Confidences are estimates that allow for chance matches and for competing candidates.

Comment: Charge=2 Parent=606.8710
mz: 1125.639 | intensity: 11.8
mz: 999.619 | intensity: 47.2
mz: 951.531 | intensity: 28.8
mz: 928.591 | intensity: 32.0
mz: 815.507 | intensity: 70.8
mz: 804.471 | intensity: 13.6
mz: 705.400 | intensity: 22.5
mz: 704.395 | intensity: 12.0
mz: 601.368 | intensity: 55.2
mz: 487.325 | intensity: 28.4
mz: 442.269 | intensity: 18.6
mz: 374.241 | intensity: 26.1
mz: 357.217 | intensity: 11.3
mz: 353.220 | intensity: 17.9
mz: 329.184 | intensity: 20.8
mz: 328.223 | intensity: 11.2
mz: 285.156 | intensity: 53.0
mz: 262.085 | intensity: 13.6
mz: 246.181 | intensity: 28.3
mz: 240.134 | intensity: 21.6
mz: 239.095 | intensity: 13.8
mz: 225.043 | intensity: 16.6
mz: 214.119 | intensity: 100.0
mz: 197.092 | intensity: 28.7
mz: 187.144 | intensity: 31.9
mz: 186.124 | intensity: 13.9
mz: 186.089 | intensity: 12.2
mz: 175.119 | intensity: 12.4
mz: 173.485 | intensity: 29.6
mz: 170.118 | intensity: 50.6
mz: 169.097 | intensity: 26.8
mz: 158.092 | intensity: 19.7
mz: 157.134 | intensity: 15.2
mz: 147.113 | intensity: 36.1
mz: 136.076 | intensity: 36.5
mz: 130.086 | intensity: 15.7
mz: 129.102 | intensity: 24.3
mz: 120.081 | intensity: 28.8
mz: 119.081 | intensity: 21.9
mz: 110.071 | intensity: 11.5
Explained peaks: y1-H2O 129.102 | y1-NH3 130.086 | y1 147.113 | int. NA-CO 158.092 | int. NA 186.089 | a2 186.124 | b2-NH3 197.092 | b2 214.119 | y2 246.181 | b3 285.156 | int. LK[hydroxyisobutyryl] 328.223 | int. K[hydroxyisobutyryl]N 329.184 | y3-NH3 357.217 | y3 374.241 | int. LK[hydroxyisobutyryl]N 442.269 | y4 487.325 | y5 601.368 | y6 815.507 | y7 928.591 | y8 999.619
Best hit: VNALK[hydroxyisobutyryl]NLQVK
Certainty: 90%
Monoisotopic mass: 1211.7238 Da; Intensity explained: 60%; Cleavages seen: 8 of 9; Protein: Nucleosome assembly protein 1-like 1 (Nap1l1, P28656); Organism: Mus musculus; Observed mass: 1211.727 Da; Order not shown by the fragments: V1-N2

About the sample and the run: Sample organism: Mus musculus. Protein digestion was performed with trypsin. Instrument and fragmentation method: Q Exactive Plus, HCD.